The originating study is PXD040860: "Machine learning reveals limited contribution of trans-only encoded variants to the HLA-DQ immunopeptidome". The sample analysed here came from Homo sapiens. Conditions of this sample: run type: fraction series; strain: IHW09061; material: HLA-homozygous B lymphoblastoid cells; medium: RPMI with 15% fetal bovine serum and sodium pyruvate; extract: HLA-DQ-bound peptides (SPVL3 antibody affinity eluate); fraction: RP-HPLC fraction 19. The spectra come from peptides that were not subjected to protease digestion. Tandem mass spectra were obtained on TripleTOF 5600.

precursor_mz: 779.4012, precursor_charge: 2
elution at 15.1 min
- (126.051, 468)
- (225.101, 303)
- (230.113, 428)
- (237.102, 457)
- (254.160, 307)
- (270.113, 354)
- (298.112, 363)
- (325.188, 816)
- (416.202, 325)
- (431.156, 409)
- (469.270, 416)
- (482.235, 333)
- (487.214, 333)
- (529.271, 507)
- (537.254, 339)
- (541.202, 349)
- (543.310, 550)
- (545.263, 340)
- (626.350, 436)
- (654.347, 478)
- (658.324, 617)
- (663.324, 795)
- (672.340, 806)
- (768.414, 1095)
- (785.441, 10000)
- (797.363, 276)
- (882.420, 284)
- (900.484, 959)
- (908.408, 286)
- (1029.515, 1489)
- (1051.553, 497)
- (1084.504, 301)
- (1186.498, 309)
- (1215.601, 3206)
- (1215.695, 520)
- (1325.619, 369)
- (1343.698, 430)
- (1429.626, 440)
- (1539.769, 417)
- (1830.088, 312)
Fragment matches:
- y7, 785.441
- y8, 900.484
- y9, 1029.515
- y10, 1215.601
- y11, 1343.698
- y11 2+, 672.340
- b4, 529.271
- b5, 658.324
- y7-NH3, 768.414
- y8-H2O, 882.420
- y11-H2O, 1325.619
- y11-H2O 2+, 663.324
- b3-H2O, 325.188
- internal TQW, 416.202
- internal PRSQGQ, 654.347
Suggested sequence: ITQWEDPRSQGQL
Confidence: very likely, 90%
Calculated mass: 1556.7583 Da
Precursor mass error: +18.9 ppm
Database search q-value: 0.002
Species: Homo sapiens
Residues the ladder does not order: I1-T2, P7-L13